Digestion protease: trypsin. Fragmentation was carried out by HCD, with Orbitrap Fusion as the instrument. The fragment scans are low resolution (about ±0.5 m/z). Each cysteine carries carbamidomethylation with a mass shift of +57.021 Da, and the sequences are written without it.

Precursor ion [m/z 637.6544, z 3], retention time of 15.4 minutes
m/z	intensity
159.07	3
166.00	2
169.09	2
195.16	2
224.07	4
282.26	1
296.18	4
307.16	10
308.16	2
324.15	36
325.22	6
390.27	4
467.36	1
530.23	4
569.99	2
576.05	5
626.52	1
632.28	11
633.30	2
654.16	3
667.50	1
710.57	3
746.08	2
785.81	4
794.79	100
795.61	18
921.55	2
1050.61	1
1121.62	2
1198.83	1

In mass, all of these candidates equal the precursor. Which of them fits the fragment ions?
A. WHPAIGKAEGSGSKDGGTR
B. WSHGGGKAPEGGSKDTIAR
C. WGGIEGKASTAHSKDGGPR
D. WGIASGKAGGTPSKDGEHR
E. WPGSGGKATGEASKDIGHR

A: WHPAIGKAEGSGSKDGGTR. Matched b and y ions stand at 11 for A, 2 for B, 1 for C, 1 for D and 1 for E.

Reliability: secure, 99%
Identified fragments: 390.27 y4, 921.55 y10, 1050.61 y11, 1121.62 y12, 654.16 y14++, 710.57 y15++, 794.79 y17++, 530.23 y17+++, 576.05 y18+++, 324.15 b2, 307.16 b2-NH3, 296.18 a2